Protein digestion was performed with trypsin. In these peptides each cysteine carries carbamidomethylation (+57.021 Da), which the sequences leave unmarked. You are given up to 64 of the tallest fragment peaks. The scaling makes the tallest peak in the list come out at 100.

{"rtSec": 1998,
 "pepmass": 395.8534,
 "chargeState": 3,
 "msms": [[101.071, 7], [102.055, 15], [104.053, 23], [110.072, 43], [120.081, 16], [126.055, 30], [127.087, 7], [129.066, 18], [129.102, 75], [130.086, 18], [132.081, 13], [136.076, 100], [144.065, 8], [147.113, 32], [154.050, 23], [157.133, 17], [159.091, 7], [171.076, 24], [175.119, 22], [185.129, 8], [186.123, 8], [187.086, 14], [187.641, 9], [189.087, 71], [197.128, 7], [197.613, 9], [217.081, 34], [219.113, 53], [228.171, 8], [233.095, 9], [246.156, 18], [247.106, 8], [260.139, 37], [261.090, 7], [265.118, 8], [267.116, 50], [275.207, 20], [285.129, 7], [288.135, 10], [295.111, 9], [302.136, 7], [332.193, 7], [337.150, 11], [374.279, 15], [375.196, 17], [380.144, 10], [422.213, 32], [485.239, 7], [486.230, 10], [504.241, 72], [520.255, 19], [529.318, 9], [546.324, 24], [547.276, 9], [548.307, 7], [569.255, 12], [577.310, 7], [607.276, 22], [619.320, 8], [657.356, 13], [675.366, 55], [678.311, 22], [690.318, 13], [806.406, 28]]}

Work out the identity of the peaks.
immonium Y 136.076, y1-H2O 129.102, a2 189.087, y6 675.366, b2 217.081, y1 147.113, y7 806.406, y5 546.324, immonium M 104.053, y2 275.207, y1-NH3 130.086, y3 374.279, immonium E 102.055, y6-H2O 657.356, b3 380.144, y3++ 187.641, y8++ 485.239

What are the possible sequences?
1) SEYMEGDVKK, probability 99%

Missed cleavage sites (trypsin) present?
1 skipped, after K9.

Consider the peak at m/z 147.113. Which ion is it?
The ion observed at m/z 147.113 is y1. It represents the last residue (K), charge 1+.

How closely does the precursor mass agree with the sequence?
Expected m/z 395.8534; deviation 0.0 ppm.

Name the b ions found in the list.
b2 and b3.